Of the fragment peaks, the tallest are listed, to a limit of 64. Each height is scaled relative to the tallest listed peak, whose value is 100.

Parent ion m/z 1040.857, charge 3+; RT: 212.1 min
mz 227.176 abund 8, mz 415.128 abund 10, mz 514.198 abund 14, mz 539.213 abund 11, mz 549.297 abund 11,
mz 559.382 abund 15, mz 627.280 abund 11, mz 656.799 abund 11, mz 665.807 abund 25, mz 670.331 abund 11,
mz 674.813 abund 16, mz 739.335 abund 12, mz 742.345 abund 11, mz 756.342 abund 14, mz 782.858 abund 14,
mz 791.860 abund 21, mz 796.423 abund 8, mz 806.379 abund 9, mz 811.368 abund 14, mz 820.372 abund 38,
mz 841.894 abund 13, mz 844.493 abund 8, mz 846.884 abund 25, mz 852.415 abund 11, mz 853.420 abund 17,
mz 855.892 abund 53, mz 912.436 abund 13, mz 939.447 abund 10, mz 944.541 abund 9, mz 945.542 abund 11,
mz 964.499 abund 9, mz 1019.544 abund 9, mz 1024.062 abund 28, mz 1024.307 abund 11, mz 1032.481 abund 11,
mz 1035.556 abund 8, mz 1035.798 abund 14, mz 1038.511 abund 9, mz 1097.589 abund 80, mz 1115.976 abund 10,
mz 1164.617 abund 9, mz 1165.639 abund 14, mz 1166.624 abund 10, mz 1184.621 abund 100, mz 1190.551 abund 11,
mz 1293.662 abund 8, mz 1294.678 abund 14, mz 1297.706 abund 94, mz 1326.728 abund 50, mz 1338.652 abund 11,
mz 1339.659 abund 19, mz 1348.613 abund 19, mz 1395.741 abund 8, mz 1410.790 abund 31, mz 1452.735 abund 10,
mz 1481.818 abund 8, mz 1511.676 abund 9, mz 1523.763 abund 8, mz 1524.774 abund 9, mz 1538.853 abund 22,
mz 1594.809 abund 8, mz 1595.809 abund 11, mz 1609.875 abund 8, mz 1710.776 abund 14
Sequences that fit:
1) SGEGM(ox)GIRLDSASAYAGAIISPYYDSLLVK (0.90)
Molecular formula: C138H218N34O46S | Monoisotopic mass: 3119.5485 Da | Matched intensity: 61% | Bonds covered: 11 of 29 | Source protein: Pyruvate carboxylase (Pcb, Q0E9E2) | Location: 401-430 | Protein's organism: Drosophila melanogaster | Observed mass: 3119.549 Da | Residues whose order the peaks leave open: S1-D10, S11-A12, S13-A14, P22-D25, S26-K30
Labelled peaks: 227.18 (internal II); 539.21 (internal PYYD); 549.30 (y9(2+)); 559.38 (y5); 665.81 (b14-H2O(2+)); 674.81 (b14(2+)); 739.34 (internal PYYDSL); 756.34 (b15(2+)); 782.86 (b16-H2O(2+)); 791.86 (b16(2+)); 811.37 (b17-H2O(2+)); 820.37 (b17(2+)); 846.88 (b18-H2O(2+)); 855.89 (b18(2+)); 912.44 (b19(2+)); 1032.48 (b10); 1097.59 (y9); 1184.62 (y10); 1190.55 (b12); 1297.71 (y11); 1348.61 (b14); 1410.79 (y12); 1481.82 (y13); 1511.68 (b15); 1538.85 (y14); 1609.88 (y15); 1710.78 (b18)

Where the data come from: Sample: Drosophila melanogaster. Sample conditions: strain: S2R+; material: cells; genotype: control knockdown (lacZ dsRNA). Cleaved with trypsin. Fragmentation was carried out by HCD, with Q Exactive Plus as the instrument.